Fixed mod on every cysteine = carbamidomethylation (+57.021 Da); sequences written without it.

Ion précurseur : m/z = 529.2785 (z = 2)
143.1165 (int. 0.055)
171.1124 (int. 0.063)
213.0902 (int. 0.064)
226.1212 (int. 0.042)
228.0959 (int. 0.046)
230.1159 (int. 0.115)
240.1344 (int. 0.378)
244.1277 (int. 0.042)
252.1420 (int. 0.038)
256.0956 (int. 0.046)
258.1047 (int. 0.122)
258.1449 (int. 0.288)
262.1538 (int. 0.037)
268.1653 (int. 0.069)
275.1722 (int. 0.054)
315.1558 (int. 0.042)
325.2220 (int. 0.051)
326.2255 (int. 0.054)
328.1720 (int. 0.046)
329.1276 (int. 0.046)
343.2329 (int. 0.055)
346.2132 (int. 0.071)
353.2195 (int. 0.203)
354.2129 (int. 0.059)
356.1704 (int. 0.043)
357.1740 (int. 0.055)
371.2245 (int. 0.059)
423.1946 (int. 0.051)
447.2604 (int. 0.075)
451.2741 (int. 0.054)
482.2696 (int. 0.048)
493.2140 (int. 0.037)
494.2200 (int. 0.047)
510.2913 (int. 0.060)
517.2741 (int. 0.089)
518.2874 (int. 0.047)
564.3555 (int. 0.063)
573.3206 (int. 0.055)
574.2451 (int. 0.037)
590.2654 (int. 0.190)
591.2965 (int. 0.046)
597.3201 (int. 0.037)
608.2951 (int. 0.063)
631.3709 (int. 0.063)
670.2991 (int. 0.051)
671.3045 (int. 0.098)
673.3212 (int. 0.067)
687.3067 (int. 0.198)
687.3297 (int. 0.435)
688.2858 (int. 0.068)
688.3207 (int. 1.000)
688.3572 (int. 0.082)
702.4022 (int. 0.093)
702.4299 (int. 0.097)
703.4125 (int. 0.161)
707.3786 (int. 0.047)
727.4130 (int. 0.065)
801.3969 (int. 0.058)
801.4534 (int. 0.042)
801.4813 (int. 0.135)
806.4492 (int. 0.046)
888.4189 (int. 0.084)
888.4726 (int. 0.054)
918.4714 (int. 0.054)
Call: GLSLPPACSR
Estimated probability: 0.99
Modifications: only the fixed ones
Calculated mass: 1056.5386 Da
Error: +3.6 ppm
Matched intensity: 30%
Bond coverage: 6 of 9
Protein: Creatine kinase S-type, mitochondrial (Ckmt2, Q6P8J7)
Protein's organism: Mus musculus
Precursor neutral mass: 1056.542 Da
Residues the ladder does not order: G1-L2, A7-C8, S9-R10
Explained peaks: a2 143.1165; b2 171.1124; b3-H2O 240.1344; b3 258.1449; y2 262.1538; internal PAC 329.1276; a4 343.2329; b4-H2O 353.2195; b4 371.2245; y4 493.2140; y5 590.2654; y6-NH3 670.2991; y6 687.3297

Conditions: The sample under study is from Mus musculus. Experimental condition: run type: fraction series; material: cardiac mitochondria; extract: SDS-PAGE in-gel tryptic digest. Digestion was done with trypsin. Source instrument: TripleTOF 5600.